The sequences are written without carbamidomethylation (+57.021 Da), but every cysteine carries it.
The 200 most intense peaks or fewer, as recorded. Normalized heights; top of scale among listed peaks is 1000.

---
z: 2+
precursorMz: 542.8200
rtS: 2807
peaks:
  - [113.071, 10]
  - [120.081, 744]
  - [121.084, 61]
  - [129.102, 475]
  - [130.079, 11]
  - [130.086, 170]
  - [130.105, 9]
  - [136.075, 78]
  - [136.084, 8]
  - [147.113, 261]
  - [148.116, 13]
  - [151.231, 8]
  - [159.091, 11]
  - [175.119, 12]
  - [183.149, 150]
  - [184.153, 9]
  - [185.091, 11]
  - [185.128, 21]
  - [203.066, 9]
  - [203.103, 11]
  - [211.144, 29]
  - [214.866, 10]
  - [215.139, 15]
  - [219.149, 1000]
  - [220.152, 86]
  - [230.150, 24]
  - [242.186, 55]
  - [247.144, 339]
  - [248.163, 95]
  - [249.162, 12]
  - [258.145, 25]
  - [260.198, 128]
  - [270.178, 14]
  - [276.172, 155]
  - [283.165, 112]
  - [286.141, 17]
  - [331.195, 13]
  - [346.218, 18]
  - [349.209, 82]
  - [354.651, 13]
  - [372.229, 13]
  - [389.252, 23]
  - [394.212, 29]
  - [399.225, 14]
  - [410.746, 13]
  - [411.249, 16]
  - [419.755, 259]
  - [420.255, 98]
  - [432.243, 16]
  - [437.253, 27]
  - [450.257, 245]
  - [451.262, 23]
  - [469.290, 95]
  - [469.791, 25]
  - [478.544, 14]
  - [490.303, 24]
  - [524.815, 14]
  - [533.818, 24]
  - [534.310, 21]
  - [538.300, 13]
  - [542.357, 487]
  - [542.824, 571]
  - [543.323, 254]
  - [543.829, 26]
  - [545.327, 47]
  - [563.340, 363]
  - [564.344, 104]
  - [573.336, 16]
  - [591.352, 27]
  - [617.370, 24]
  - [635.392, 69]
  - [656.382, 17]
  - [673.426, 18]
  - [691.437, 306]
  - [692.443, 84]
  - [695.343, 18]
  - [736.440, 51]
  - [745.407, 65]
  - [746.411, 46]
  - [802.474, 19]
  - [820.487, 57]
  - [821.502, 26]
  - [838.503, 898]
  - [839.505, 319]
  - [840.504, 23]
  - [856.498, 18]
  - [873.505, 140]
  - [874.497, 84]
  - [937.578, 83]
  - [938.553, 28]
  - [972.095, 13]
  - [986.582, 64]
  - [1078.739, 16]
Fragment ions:
219.149  a(2)
838.503  y(7)
120.081  imm F
542.824  precursor(2+)
129.102  y(1)-H2O
563.340  y(5)
247.144  b(2)
839.505  y(7) isotope
691.437  y(6)
147.113  y(1)
419.755  y(7)(2+)
543.323  precursor(2+) isotope
450.257  y(4)
130.086  y(1)-NH3
276.172  int(FK)
564.344  y(5) isotope
420.255  y(7)(2+) isotope
469.290  y(8)(2+)
248.163  y(2)
220.152  a(2) isotope
692.443  y(6) isotope
937.578  y(8)
349.209  y(3)
635.392  b(5)
121.084  imm F isotope
820.487  y(7)-H2O
242.186  int(KI)
736.440  b(6)
545.327  y(5)-H2O
394.212  b(3)
543.829  precursor(2+) 2nd isotope
469.791  y(8)(2+) isotope
230.150  y(2)-H2O
533.818  precursor-H2O(2+)
490.303  int(FKIT)
840.504  y(7) 2nd isotope
451.262  y(4) isotope
389.252  int(FKI)
534.310  precursor-NH3(2+)
673.426  y(6)-H2O
346.218  y(6)(2+)
432.243  y(4)-H2O
215.139  int(IT)
410.746  y(7)-H2O(2+)
331.195  y(3)-H2O
148.116  y(1) isotope
185.091  int(TT-H2O)
203.103  int(TT)
130.105  y(1)-H2O isotope
Peptide candidates:
1) FVFKITTTK, highly likely
Formula: C53H85N11O13 | Theoretical neutral mass: 1083.6328 Da | Mass error: -6.8 ppm | Matched intensity: 80% | Cleavages seen: 8 of 8 | Protein: Pleckstrin (PLEK, P08567) | Position in protein: 67-75 | Species: Homo sapiens | Measured neutral mass: 1083.625 Da

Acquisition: The origin of the sample is Homo sapiens. For these spectra the fragmentation method was HCD.